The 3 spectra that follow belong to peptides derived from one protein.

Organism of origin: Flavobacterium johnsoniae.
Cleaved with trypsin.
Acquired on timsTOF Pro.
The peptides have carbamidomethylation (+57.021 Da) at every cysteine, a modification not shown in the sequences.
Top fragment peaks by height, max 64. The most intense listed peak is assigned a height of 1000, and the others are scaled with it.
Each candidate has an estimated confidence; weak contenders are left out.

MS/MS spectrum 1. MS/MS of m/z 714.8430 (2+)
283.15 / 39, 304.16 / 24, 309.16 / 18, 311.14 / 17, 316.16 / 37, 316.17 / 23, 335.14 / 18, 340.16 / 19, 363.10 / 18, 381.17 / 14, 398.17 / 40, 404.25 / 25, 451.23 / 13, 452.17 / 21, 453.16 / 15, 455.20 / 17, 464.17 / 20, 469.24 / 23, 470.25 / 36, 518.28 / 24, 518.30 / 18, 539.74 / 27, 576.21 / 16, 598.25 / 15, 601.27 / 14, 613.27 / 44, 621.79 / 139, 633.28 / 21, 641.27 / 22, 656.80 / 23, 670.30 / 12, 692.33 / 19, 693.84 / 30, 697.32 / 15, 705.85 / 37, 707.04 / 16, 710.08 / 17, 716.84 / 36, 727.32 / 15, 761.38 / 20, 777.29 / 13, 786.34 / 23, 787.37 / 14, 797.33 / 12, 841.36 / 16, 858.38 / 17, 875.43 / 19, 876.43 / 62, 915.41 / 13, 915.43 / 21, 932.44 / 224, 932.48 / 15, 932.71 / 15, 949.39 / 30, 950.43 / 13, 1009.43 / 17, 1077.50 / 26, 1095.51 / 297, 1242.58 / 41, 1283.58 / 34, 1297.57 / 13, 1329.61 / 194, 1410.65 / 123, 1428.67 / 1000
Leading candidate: VSFYGNENNKEK
Estimated probability: 0.99
Assignments:
283.15 / 39 <none>, 304.16 / 24 <none>, 309.16 / 18 <none>, 311.14 / 17 <none>, 316.16 / 37 <none>, 316.17 / 23 <b3-H2O>, 335.14 / 18 <internal-YGN>, 340.16 / 19 <none>, 363.10 / 18 <none>, 381.17 / 14 <none>, 398.17 / 40 <internal-SFY>, 404.25 / 25 <y3>, 451.23 / 13 <none>, 452.17 / 21 <none>, 453.16 / 15 <none>, 455.20 / 17 <none>, 464.17 / 20 <none>, 469.24 / 23 <none>, 470.25 / 36 <none>, 518.28 / 24 <none>, 518.30 / 18 <y4>, 539.74 / 27 <y9-NH3^2+>, 576.21 / 16 <none>, 598.25 / 15 <none>, 601.27 / 14 <none>, 613.27 / 44 <y10-NH3^2+>, 621.79 / 139 <y10^2+>, 633.28 / 21 <b11-NH3^2+>, 641.27 / 22 <none>, 656.80 / 23 <y11-NH3^2+>, 670.30 / 12 <none>, 692.33 / 19 <none>, 693.84 / 30 <none>, 697.32 / 15 <none>, 705.85 / 37 <precursor-H2O^2+>, 707.04 / 16 <none>, 710.08 / 17 <none>, 716.84 / 36 <none>, 727.32 / 15 <none>, 761.38 / 20 <y6>, 777.29 / 13 <none>, 786.34 / 23 <none>, 787.37 / 14 <none>, 797.33 / 12 <none>, 841.36 / 16 <none>, 858.38 / 17 <none>, 875.43 / 19 <y7>, 876.43 / 62 <none>, 915.41 / 13 <y8-NH3>, 915.43 / 21 <none>, 932.44 / 224 <y8>, 932.48 / 15 <none>, 932.71 / 15 <none>, 949.39 / 30 <none>, 950.43 / 13 <none>, 1009.43 / 17 <none>, 1077.50 / 26 <y9-H2O>, 1095.51 / 297 <y9>, 1242.58 / 41 <y10>, 1283.58 / 34 <none>, 1297.57 / 13 <none>, 1329.61 / 194 <y11>, 1410.65 / 123 <none>, 1428.67 / 1000 <precursor>

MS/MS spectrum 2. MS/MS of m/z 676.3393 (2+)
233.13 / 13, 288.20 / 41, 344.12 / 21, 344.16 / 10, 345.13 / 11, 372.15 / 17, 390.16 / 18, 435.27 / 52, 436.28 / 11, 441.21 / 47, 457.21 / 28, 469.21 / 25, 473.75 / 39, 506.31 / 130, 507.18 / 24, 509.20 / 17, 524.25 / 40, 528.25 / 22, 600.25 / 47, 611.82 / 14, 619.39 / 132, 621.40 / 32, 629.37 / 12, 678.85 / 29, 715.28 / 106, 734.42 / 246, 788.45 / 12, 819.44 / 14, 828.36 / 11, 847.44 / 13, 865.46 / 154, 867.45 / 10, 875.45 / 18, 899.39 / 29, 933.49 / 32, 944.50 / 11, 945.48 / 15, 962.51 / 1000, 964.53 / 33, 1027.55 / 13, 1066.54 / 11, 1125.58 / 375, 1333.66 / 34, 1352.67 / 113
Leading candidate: EPYPMDLAFLR
Estimated probability: 0.99
Assignments:
233.13 / 13 <none>, 288.20 / 41 <y2>, 344.12 / 21 <none>, 344.16 / 10 <none>, 345.13 / 11 <none>, 372.15 / 17 <b3-H2O>, 390.16 / 18 <b3>, 435.27 / 52 <y3>, 436.28 / 11 <none>, 441.21 / 47 <none>, 457.21 / 28 <internal-PMDL>, 469.21 / 25 <b4-H2O>, 473.75 / 39 <none>, 506.31 / 130 <y4>, 507.18 / 24 <none>, 509.20 / 17 <none>, 524.25 / 40 <none>, 528.25 / 22 <internal-PMDLA>, 600.25 / 47 <b5-H2O>, 611.82 / 14 <y10^2+>, 619.39 / 132 <y5>, 621.40 / 32 <none>, 629.37 / 12 <none>, 678.85 / 29 <none>, 715.28 / 106 <b6-H2O>, 734.42 / 246 <y6>, 788.45 / 12 <none>, 819.44 / 14 <none>, 828.36 / 11 <b7-H2O>, 847.44 / 13 <y7-H2O>, 865.46 / 154 <y7>, 867.45 / 10 <none>, 875.45 / 18 <none>, 899.39 / 29 <b8-H2O>, 933.49 / 32 <none>, 944.50 / 11 <y8-H2O>, 945.48 / 15 <y8-NH3>, 962.51 / 1000 <y8>, 964.53 / 33 <none>, 1027.55 / 13 <none>, 1066.54 / 11 <none>, 1125.58 / 375 <y9>, 1333.66 / 34 <none>, 1352.67 / 113 <none>

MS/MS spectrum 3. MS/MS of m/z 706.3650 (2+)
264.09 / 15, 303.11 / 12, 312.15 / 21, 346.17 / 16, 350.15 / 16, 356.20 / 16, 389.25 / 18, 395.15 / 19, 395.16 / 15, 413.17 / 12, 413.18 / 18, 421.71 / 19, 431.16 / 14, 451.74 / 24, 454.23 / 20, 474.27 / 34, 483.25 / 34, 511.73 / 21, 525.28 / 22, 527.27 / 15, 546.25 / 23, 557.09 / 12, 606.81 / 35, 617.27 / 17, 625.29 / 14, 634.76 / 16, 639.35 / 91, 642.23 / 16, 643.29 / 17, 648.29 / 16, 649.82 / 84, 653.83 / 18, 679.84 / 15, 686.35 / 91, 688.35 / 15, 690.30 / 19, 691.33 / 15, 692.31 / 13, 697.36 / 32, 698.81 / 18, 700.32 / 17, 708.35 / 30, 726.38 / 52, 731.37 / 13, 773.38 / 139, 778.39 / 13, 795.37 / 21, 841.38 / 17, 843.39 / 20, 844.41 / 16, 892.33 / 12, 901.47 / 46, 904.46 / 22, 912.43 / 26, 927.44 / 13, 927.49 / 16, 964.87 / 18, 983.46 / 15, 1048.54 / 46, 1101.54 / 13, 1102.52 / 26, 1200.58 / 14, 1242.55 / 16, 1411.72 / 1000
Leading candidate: ISYFKSPDEIGR
Estimated probability: 0.99
Assignments:
264.09 / 15 <none>, 303.11 / 12 <none>, 312.15 / 21 <none>, 346.17 / 16 <b3-H2O>, 350.15 / 16 <none>, 356.20 / 16 <none>, 389.25 / 18 <none>, 395.15 / 19 <none>, 395.16 / 15 <none>, 413.17 / 12 <none>, 413.18 / 18 <none>, 421.71 / 19 <none>, 431.16 / 14 <none>, 451.74 / 24 <none>, 454.23 / 20 <none>, 474.27 / 34 <y4>, 483.25 / 34 <none>, 511.73 / 21 <none>, 525.28 / 22 <none>, 527.27 / 15 <none>, 546.25 / 23 <none>, 557.09 / 12 <none>, 606.81 / 35 <none>, 617.27 / 17 <none>, 625.29 / 14 <none>, 634.76 / 16 <none>, 639.35 / 91 <b5>, 642.23 / 16 <none>, 643.29 / 17 <none>, 648.29 / 16 <none>, 649.82 / 84 <y11^2+>, 653.83 / 18 <none>, 679.84 / 15 <none>, 686.35 / 91 <y6>, 688.35 / 15 <none>, 690.30 / 19 <none>, 691.33 / 15 <none>, 692.31 / 13 <none>, 697.36 / 32 <precursor-H2O^2+>, 698.81 / 18 <none>, 700.32 / 17 <none>, 708.35 / 30 <none>, 726.38 / 52 <b6>, 731.37 / 13 <none>, 773.38 / 139 <y7>, 778.39 / 13 <none>, 795.37 / 21 <none>, 841.38 / 17 <none>, 843.39 / 20 <none>, 844.41 / 16 <none>, 892.33 / 12 <none>, 901.47 / 46 <y8>, 904.46 / 22 <none>, 912.43 / 26 <none>, 927.44 / 13 <none>, 927.49 / 16 <none>, 964.87 / 18 <none>, 983.46 / 15 <none>, 1048.54 / 46 <y9>, 1101.54 / 13 <none>, 1102.52 / 26 <none>, 1200.58 / 14 <none>, 1242.55 / 16 <none>, 1411.72 / 1000 <precursor>

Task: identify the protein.
Calcineurin-like phosphoesterase (SAMN05444388_102505, A0A1M5JGP1).

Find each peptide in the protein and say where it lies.
VSFYGNENNKEK (368-379), EPYPMDLAFLR (689-699), ISYFKSPDEIGR (1223-1234).

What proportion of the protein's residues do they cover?
That is 35 of 1243 residues, so 3%.